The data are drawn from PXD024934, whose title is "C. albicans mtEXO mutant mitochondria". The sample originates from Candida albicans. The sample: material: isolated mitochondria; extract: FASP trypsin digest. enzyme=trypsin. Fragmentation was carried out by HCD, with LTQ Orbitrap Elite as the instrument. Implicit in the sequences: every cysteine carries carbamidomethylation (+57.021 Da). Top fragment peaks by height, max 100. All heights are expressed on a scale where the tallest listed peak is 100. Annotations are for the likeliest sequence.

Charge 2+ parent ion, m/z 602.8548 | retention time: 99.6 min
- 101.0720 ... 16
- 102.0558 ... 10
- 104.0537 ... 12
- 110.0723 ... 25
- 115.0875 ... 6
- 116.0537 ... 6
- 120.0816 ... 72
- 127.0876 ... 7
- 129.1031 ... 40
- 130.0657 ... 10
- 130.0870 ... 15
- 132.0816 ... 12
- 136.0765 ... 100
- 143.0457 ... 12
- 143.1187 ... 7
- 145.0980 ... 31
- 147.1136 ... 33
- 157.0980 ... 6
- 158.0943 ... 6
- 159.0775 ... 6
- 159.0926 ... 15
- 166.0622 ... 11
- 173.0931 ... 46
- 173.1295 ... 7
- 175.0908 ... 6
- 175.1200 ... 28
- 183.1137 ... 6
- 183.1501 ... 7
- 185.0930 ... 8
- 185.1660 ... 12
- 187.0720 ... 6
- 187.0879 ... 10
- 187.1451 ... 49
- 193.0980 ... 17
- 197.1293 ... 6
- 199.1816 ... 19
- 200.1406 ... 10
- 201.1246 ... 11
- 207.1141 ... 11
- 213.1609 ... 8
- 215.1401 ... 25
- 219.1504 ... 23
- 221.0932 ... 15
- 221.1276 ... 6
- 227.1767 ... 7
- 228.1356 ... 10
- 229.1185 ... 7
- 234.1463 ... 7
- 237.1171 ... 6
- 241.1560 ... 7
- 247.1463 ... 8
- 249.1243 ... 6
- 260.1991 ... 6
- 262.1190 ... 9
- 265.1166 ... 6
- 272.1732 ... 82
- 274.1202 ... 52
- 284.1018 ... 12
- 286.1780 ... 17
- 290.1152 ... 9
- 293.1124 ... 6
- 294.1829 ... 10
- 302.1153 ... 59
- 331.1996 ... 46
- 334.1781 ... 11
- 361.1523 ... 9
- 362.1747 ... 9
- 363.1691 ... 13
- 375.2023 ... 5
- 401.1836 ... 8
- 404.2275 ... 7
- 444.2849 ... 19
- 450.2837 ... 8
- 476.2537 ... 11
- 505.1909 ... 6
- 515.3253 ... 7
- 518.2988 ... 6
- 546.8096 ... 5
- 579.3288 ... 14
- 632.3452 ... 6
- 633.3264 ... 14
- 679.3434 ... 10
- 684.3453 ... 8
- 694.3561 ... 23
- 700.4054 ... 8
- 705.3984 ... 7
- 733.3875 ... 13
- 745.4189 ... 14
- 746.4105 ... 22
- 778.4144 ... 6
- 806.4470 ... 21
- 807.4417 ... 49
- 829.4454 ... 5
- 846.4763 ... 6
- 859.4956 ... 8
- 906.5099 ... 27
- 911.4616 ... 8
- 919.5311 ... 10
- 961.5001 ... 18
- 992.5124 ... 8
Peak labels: 147.11 = y1 +K; 234.15 = y2 +S; 331.20 = y3 +P; 444.28 = y4 +I; 705.40 = y6 +FN; 806.45 = y7 +T; 919.53 = y8 +I; 173.09 = b2 +TA; 286.18 = b3 +I; 129.10 = y1-H2O; 130.09 = y1-NH3; 145.10 = a2; 363.17 = internal-TFN; 375.20 = internal-FNI; 476.25 = internal-ITFN; 120.08 = imm. F
Call: TAIITFNIPSK
Assignment confidence: 0.99
Monoisotopic mass: 1203.6863 Da
Mass error: +7.2 ppm
Intensity explained: 25%
Taxon: Candida albicans